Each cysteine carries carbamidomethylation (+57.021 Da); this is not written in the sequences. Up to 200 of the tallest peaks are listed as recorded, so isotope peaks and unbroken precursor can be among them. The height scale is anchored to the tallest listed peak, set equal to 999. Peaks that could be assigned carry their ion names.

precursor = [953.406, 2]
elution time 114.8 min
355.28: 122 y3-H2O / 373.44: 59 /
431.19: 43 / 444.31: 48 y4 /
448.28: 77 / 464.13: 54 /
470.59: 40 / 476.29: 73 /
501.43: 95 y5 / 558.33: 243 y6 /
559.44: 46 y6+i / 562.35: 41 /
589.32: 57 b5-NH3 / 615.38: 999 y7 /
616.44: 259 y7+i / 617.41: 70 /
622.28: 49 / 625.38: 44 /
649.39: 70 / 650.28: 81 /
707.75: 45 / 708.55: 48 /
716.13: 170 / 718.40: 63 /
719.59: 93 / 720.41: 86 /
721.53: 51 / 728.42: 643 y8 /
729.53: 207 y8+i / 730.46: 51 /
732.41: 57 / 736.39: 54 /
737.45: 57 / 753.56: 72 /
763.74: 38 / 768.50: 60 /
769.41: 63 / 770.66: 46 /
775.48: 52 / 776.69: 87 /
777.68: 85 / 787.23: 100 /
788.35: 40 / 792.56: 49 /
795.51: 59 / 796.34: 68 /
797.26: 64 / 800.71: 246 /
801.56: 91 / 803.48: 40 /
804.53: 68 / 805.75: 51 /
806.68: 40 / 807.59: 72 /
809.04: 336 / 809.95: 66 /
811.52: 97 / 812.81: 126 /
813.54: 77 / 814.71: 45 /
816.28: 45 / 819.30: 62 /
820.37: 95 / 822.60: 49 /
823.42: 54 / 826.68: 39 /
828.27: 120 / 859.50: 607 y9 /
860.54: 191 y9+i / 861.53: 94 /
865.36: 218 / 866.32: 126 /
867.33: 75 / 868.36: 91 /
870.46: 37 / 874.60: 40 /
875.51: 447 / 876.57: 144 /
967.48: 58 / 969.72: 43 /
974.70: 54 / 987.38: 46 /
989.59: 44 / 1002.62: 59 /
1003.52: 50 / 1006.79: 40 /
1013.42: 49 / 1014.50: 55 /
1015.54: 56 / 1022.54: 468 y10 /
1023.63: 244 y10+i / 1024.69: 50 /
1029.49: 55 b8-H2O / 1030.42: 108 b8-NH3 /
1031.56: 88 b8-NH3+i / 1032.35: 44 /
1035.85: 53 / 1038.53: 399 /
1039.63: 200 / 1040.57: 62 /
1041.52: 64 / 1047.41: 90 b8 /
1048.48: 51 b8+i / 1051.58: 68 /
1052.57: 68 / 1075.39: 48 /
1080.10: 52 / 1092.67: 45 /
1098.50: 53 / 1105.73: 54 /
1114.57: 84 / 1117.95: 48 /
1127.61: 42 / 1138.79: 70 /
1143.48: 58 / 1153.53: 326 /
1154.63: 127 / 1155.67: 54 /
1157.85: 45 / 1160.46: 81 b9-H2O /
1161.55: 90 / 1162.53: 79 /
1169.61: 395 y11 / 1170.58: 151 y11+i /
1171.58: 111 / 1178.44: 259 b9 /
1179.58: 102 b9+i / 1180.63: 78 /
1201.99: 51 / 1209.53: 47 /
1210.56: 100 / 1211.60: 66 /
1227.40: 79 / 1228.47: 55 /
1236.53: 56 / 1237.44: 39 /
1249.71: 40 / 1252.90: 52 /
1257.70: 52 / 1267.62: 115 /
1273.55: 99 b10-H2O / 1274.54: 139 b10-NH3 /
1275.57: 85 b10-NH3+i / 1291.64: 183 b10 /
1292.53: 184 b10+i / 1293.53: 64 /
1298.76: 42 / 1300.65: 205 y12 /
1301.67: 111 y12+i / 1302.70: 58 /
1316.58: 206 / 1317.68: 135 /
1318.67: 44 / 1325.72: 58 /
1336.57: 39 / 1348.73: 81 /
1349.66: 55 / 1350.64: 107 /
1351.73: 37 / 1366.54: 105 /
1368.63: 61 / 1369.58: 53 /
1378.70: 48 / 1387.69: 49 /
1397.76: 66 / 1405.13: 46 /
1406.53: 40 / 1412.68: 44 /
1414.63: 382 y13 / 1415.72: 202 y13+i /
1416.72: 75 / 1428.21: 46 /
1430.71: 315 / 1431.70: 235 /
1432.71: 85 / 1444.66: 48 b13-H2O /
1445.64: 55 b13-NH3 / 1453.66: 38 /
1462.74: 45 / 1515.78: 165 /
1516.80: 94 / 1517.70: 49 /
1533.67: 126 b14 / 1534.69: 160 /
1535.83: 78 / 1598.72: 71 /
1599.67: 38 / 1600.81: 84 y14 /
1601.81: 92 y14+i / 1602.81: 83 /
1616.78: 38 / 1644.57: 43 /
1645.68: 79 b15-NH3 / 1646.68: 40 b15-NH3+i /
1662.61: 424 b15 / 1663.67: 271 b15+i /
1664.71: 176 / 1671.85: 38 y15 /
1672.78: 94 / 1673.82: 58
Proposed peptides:
1. SM[+15.9949]AWNMM[+15.9949]YMLGGGAEPK	45%
2. SMAWNM[+15.9949]M[+15.9949]YMLGGGAEPK	40%
3. SM[+15.9949]AWNM[+15.9949]MYMLGGGAEPK	10%
Positional isomers that this scan does not fully resolve.
Protein: Citrate synthase (B9G79_15575, A0A1Z3NBN3) | Observed mass: 1904.797 Da

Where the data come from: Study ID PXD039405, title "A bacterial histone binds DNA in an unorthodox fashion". Recorded for this sample: organism: Bdellovibrio bacteriovorus; material: cells; extract: sucrose gradient top fraction (soluble cytosolic proteins); method: LTQ Orbitrap Velos, CID, 120 min stepped gradient. The digesting enzyme was trypsin. MS/MS fragmentation: CID. Fragment masses are of low resolution, good to about 0.5 m/z.